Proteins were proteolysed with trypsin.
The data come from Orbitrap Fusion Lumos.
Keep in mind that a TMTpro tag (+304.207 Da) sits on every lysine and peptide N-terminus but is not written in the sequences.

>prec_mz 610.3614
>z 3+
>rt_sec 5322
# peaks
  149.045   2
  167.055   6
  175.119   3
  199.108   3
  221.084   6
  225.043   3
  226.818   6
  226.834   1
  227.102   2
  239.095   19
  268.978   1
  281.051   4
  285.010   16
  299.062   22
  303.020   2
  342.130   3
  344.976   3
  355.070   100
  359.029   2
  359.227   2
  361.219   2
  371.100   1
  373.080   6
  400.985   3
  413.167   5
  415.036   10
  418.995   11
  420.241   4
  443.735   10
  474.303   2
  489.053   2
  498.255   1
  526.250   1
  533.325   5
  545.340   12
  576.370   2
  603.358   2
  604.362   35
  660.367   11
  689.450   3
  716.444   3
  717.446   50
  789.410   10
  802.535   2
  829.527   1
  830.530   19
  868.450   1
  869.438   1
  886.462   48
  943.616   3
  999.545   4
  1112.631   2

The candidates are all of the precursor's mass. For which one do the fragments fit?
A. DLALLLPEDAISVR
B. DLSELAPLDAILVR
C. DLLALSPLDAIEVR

Option A: DLALLLPEDAISVR.

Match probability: 0.99
Explained peaks: 175.119 -> y1; 199.108 -> PE-CO internal; 227.102 -> PE internal; 342.130 -> PED internal; 361.219 -> y3; 413.167 -> PEDA internal; 420.241 -> b1; 443.735 -> y8++; 474.303 -> y4; 526.250 -> PEDAI internal; 533.325 -> b2; 545.340 -> y5; 576.370 -> a3; 604.362 -> b3; 660.367 -> y6; 689.450 -> a4; 717.446 -> b4; 789.410 -> y7; 802.535 -> a5; 830.530 -> b5; 868.450 -> y8-H2O; 869.438 -> y8-NH3; 886.462 -> y8; 943.616 -> b6; 999.545 -> y9; 1112.631 -> y10